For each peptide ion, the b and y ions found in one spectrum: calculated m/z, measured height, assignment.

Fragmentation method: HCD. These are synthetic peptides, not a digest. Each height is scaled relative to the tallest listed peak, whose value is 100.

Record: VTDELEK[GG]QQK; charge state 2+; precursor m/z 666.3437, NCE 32
147.113 36 y1
201.123 39 b2
316.150 24 b3
403.230 21 y3
616.810 32 y9 2+
645.368 53 y4
774.410 87 y5
887.495 58 y6
1016.537 32 y7
1131.564 100 y8
1232.612 31 y9

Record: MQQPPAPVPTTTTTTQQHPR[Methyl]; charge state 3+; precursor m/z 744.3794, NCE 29
260.106 19 b2
286.187 3 y2
388.165 13 b3
551.305 1 y4
691.855 16 y12 2+
780.411 3 y6
789.915 9 y14 2+
873.960 14 y16 2+
881.459 1 y7
922.487 100 y17 2+
982.506 1 y8
1285.650 1 y11
1382.702 8 y12

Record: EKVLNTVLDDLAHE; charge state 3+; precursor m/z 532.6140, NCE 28
148.060 3 y1
258.145 1 b2
285.119 26 y2
343.198 7 b6 2+
356.156 11 y3
357.213 2 b3
392.732 4 b7 2+
406.693 15 y7 2+
469.241 8 y4
470.297 2 b4
584.267 17 y5
685.388 34 b6
699.294 54 y6
784.456 14 b7
812.378 100 y7
911.447 4 y8

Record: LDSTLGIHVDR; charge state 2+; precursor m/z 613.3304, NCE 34
175.119 32 y1
229.118 32 b2
290.146 9 y2
316.150 6 b3
320.182 1 y5 2+
348.693 7 y6 2+
389.214 15 y3
405.235 13 y7 2+
417.198 4 b4
455.759 7 y8 2+
499.275 11 y9 2+
526.273 51 y4
556.788 10 y10 2+
639.357 15 y5
696.379 100 y6
809.463 42 y7
837.446 2 b8
910.510 17 y8
997.543 32 y9
1051.542 1 b10
1112.569 21 y10